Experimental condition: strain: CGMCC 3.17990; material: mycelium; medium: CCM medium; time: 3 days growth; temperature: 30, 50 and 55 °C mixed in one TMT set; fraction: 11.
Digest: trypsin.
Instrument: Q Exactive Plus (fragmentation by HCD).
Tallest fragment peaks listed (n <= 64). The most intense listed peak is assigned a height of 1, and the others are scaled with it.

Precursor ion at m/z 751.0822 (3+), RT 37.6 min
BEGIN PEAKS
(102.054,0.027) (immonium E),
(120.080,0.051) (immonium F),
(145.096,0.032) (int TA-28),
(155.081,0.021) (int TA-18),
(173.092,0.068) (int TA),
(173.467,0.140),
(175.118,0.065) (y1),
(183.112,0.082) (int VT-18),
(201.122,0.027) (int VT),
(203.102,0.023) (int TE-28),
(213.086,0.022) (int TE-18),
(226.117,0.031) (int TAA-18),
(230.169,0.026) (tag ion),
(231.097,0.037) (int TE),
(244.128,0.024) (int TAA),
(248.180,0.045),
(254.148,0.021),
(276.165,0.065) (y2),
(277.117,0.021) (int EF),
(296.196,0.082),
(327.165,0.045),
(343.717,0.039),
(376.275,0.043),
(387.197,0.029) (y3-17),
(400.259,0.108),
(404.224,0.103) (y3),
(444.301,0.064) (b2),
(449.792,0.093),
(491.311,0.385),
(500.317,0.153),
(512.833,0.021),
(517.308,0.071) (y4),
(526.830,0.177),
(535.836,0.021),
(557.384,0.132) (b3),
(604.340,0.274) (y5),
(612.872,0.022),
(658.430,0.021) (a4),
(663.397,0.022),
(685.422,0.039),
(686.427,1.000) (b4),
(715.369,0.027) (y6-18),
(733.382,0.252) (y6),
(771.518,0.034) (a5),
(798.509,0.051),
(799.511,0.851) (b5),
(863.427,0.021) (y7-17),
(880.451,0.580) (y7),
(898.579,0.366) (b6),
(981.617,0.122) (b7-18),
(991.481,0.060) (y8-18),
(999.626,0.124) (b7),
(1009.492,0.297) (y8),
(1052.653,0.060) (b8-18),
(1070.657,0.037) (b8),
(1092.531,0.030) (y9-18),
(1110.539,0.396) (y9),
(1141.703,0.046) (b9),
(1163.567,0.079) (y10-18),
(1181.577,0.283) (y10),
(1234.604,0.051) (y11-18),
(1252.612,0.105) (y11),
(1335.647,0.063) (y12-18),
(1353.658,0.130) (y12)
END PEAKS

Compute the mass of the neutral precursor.
Neutral mass: 2250.225 Da; formula: (m/z − 1.00728) × 3.

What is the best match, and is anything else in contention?
[+229.1629]-TILEIVTAATEFESIQTR (99%)

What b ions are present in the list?
b2, b3, b4, b5, b6, b7, b8 and b9.

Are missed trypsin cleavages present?
No.

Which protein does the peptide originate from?
RNA helicase (CTHT_0009470, G0S0B9, Chaetomium thermophilum), residues 1897 to 1914.

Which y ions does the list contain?
y1, y2, y3, y4, y5, y6, y7, y8, y9, y10, y11 and y12.